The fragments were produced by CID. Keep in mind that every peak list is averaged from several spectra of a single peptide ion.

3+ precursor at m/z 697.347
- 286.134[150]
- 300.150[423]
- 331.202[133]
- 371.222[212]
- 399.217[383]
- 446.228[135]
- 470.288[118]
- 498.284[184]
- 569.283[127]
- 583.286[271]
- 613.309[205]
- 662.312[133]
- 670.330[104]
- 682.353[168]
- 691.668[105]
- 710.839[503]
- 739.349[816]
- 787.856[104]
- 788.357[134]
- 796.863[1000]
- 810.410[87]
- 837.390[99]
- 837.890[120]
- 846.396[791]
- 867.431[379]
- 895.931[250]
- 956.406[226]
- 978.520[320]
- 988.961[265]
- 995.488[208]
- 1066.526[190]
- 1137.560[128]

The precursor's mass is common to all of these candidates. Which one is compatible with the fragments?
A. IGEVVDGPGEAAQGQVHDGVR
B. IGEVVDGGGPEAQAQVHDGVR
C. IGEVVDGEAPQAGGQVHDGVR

Pick A, IGEVVDGPGEAAQGQVHDGVR. Ion matches (b and y): 22 for A, 16 for B and 18 for C.

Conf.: 0.99
Fragment matches:
y3 331.20
y4 446.23
y5 583.29
y6 682.35
y7 810.41
y8 867.43
y9 995.49
y10 1066.53
y11 1137.56
y11²⁺ 569.28
y13²⁺ 662.31
y14²⁺ 710.84
y15²⁺ 739.35
y16²⁺ 796.86
y17²⁺ 846.40
y18²⁺ 895.93
y20²⁺ 988.96
b3 300.15
b4 399.22
b5 498.28
b6 613.31
b7 670.33
y16-H2O²⁺ 787.86
y16-NH3²⁺ 788.36
y17-H2O²⁺ 837.39
y17-NH3²⁺ 837.89
a4 371.22
a5 470.29
prec-NH3³⁺ 691.67
internal GEV 286.13